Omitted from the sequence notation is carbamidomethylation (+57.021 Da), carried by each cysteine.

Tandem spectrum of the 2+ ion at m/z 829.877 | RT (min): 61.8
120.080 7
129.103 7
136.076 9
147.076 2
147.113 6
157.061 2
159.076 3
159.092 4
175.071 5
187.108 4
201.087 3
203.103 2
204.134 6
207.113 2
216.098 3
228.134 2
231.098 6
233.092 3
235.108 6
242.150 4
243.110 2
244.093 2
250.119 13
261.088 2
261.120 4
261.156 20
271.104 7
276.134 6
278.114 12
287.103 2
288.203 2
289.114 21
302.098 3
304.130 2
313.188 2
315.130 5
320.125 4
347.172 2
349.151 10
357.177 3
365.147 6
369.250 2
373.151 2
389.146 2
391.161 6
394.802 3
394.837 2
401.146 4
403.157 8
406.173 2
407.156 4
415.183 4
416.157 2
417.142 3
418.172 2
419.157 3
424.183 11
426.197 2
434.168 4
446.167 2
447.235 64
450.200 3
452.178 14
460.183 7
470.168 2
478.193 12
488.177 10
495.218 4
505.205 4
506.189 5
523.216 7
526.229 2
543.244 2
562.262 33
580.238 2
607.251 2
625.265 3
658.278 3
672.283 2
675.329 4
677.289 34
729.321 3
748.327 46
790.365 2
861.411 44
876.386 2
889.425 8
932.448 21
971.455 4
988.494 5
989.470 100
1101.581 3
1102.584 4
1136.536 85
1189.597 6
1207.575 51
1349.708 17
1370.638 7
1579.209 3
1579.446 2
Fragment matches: 120.080 (imm. F); 129.103 (y1-18); 136.076 (imm. Y); 147.076 (a2); 147.113 (y1); 157.061 (b2-18); 159.092 (imm. W); 175.071 (b2); 187.108 (y2-17); 204.134 (y2); 207.113 (int(YA-28)); 235.108 (int(YA)); 242.150 (int(GAL)); 250.119 (int(NY-28)); 261.120 (a3); 261.156 (y3); 271.104 (b3-18); 276.134 (int(AFG)); 278.114 (int(NY)); 289.114 (b3); 302.098 (int(ADD)); 313.188 (int(GALA)); 347.172 (int(AFGA)); 349.151 (int(NYA)); 365.147 (int(SNY)); 415.183 (int(LADD)); 416.157 (int(DWGG)); 417.142 (int(DDW)); 424.183 (a4); 434.168 (b4-18); 447.235 (y4); 452.178 (b4); 488.177 (int(ADDW)); 495.218 (a5); 505.205 (b5-18); 506.189 (b5-17); 523.216 (b5); 562.262 (y5); 677.289 (y6); 748.327 (y7); 861.411 (y8); 932.448 (y9); 971.455 (y10-18); 989.470 (y10); 1136.536 (y11); 1207.575 (y12); 1370.638 (y13)
Proposed sequence: SSNYAFGALADDWGGK [0.99]
Molecular formula: C74H103N19O25; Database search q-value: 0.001; Precursor neutral mass: 1657.739 Da; Residues whose order the peaks leave open: none

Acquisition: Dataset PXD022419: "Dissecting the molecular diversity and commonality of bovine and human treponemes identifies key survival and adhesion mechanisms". Sample conditions: organism: Treponema phagedenis; material: cell pellet. Digestion of the proteins employed trypsin. Data acquired on Q Exactive.